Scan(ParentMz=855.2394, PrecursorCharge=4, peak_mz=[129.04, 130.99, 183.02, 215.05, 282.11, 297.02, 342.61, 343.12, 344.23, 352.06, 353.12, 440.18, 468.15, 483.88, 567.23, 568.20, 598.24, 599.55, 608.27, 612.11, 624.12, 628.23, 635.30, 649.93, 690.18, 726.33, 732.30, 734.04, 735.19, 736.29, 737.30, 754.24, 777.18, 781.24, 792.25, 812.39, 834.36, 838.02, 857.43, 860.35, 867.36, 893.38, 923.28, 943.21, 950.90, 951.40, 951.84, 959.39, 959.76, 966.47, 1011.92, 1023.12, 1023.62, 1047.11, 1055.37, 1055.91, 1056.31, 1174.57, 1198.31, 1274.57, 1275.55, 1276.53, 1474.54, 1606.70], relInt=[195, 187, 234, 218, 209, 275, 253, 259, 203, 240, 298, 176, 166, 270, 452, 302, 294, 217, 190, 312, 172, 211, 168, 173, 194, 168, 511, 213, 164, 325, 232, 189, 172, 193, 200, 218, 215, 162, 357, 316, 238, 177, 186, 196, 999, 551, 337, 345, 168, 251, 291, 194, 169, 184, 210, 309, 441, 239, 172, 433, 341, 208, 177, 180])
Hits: {"LGNSLIGVIINDVPLPAQETVTTLVKPFLEAR": "probable, 90%"}
PTMs: none | Chemical formula: C156H261N39O46 | Precursor error: +0.1 ppm | Bond coverage: 11 of 31 | Species: Trichodesmium erythraeum | Neutral mass: 3416.928 Da | Order not shown by the fragments: L1-I6, G7-V8, I10-V13, P14-L15, P16-T20, T22-L24, F28-R32
Fragment matches: b5-NH3 (468.15), b6 (598.24), y5 (635.30), a8 (726.33), y6 (732.30), b8-H2O (736.29), b8 (754.24), y7 (860.35), b9 (867.36), y16-NH3++ or y16-H2O++ (893.38), y17++ (950.90), y8 (959.39), b20++ (1023.12), y19++ (1055.91), y11 (1274.57), y11 M+1 (1275.55)

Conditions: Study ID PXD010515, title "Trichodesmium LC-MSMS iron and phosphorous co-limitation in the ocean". Source organism: Trichodesmium erythraeum IMS101. Proteins extracted, embedded in polyacrylamide tube gel, reduced, alkylated, trypsin digested, peptides extracted; label-free LC-MS/MS on Orbitrap Fusion. Recorded for this sample: strain: IMS101. The protease here was trypsin. Instrument = Orbitrap Fusion. Low-resolution MS/MS; allow 0.5 m/z on fragment masses.